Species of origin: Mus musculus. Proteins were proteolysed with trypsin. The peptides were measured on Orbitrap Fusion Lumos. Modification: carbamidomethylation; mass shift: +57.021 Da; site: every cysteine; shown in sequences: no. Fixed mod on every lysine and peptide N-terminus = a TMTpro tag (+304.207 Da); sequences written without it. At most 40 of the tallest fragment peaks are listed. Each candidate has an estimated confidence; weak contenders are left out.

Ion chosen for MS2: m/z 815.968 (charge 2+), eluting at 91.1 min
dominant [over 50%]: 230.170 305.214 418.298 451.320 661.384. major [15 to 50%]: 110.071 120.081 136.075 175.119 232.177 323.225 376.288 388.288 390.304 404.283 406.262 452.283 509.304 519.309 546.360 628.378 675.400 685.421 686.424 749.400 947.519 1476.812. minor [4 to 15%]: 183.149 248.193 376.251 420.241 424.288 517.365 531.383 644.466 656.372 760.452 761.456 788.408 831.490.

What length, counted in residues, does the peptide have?
Number of residues: 9.

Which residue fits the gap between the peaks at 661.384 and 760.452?
The gap amounts to 99.068; the matching residue is valine (V) at residue mass 99.068.

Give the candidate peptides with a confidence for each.
LQDVADSFK, near certain

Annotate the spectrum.
imm. F = 120.08, cleaved tag = 305.21, a1 = 390.30, b1 = 418.30, y1 = 451.32, b2 = 546.36, b3 = 661.38, y3 = 685.42, b4 = 760.45, b5 = 831.49

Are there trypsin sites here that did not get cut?
No missed cleavages.

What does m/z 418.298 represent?
Ion: b1. m/z: 418.298. Corresponds to the first residue (L), charge 1+.